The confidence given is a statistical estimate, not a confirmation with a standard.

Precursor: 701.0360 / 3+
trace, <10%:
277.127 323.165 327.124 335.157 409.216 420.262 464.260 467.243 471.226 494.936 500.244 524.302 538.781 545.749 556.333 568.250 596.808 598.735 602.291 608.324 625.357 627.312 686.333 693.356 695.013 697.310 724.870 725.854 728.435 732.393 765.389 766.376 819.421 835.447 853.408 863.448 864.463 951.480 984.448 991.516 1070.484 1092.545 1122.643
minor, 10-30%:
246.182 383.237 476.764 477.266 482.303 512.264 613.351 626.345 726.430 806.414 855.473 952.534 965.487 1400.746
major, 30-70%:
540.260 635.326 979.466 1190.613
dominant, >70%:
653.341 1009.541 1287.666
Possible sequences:
- HTVAMIPGDGIGPELMVHVK: confident, 99%
Calculated mass: 2100.0860 Da
Bond coverage: 12 of 19
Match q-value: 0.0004
Protein match: Probable isocitrate dehydrogenase [NAD] gamma 2, mitochondrial (Q8BPC6)
Location: 52-71
Taxon: Mus musculus
Observed mass: 2100.086 Da
Residues whose order the peaks leave open: H1-A4, P7-G10, V19-K20
Peaks accounted for: b6 = 653.341, y9 = 1009.541, b5 = 540.260, b10 = 979.466, b6-H2O = 635.326, y8 = 952.534, y5 = 613.351, y6 = 726.430, y7 = 855.473, y2 = 246.182, a5 = 512.264, y8 2+ = 476.764, y3 = 383.237, y4 = 482.303, int MVHV = 467.243, int PELM = 471.226, y10 = 1122.643, y14 2+ = 724.870, b7-H2O = 732.393, b11 = 1092.545, b4 = 409.216

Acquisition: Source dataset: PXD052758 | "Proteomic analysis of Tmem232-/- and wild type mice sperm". Sample species: Mus musculus. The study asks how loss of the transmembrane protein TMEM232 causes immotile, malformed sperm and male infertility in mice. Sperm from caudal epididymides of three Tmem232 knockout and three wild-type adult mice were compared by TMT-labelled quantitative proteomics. The sample: material: sperm from caudal epididymis; time: 8 weeks old; multiplexed genotypes: Tmem232 knockout and wild type. The proteins had been digested by trypsin. The mass spectrometer used for acquisition was timsTOF Pro. Peaks come from MaxQuant's processed lists, in which most multiply charged fragments are given as 1+.